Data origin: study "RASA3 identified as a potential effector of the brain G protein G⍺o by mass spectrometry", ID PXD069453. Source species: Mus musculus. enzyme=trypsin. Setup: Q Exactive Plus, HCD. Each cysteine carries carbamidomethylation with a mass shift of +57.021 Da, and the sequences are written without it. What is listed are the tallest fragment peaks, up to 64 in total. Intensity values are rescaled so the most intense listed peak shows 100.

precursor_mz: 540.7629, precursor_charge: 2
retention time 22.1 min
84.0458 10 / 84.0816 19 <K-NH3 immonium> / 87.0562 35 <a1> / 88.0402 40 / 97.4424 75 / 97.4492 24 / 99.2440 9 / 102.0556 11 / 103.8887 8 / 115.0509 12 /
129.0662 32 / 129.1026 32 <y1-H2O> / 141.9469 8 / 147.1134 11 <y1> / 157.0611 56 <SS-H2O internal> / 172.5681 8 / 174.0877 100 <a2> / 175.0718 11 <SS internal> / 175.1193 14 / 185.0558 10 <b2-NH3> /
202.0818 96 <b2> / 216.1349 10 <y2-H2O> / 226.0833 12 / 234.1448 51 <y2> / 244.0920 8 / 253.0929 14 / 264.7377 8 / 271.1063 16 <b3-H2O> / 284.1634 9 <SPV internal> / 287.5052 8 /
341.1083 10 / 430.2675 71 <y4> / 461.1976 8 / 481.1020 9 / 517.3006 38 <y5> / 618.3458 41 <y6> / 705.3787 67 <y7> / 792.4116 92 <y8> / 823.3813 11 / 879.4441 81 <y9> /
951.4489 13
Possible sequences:
#1 NSSSSTSPVSK, probability 99%
Mods: none; Molecular formula: C42H73N13O20; Precursor error: +1.6 ppm; Matched intensity: 71%; Taxon: Mus musculus; Order not fixed by the main ion series: N1-S2, P8-V9